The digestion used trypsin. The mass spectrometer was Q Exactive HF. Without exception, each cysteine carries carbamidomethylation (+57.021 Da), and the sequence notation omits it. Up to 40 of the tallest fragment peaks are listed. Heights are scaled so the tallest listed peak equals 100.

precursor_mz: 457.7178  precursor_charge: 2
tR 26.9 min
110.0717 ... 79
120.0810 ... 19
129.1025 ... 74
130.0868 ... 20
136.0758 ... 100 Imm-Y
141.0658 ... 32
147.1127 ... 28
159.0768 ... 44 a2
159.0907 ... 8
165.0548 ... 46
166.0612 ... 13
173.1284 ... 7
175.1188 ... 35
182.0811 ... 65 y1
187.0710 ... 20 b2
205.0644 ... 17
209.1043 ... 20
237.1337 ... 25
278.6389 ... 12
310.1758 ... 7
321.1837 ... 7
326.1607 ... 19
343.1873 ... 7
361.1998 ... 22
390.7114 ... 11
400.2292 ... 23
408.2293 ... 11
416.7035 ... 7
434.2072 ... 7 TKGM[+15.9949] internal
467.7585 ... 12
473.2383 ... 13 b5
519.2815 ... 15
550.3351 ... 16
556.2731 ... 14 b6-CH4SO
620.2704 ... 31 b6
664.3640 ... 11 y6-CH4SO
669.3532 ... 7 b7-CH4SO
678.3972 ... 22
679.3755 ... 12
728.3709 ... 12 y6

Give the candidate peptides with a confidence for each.
GETKGM[+15.9949]IY
Probability: 98%

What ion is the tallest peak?
The ion observed at m/z 136.0758 is Imm-Y. It represents the immonium ion of tyrosine.